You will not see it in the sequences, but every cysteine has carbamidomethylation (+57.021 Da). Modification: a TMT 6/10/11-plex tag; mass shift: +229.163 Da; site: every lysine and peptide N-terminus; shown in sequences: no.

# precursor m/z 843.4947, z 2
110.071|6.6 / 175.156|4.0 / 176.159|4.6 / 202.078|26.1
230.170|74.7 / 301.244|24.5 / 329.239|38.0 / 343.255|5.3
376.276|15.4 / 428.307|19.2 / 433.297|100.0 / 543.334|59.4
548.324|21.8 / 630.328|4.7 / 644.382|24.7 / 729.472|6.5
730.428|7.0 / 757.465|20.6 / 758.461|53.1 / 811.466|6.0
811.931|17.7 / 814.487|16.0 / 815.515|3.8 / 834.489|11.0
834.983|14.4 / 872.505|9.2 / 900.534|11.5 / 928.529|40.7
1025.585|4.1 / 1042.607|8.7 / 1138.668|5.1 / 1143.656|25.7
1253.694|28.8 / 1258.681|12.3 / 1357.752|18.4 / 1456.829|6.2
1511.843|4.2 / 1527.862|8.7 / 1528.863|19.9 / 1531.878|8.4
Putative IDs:
1) VVDTLGNPIDGK	confident
Share of listed intensity explained: 83%
Cleavages seen: 11 of 11
Precursor neutral mass: 1684.975 Da
Stretches of unproven order: none
Fragment annotation: 230.170: cleaved tag | 301.244: a1 | 329.239: b1 | 376.276: y1 | 428.307: b2 | 433.297: y2 | 543.334: b3 | 548.324: y3 | 644.382: b4 | 729.472: a5 | 757.465: b5 | 758.461: y5 | 814.487: b6 | 834.489: parent-H2O^2 | 834.983: parent-NH3^2 | 872.505: y6 | 900.534: a7 | 928.529: b7 | 1025.585: b8 | 1042.607: y8 | 1138.668: b9 | 1143.656: y9 | 1253.694: b10 | 1258.681: y10 | 1357.752: y11

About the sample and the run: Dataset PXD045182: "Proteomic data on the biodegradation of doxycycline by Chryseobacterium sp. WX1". Species: Chryseobacterium sp. P567. Digested with trypsin. Acquisition details: instrument Orbitrap Exploris 480, fragmentation HCD.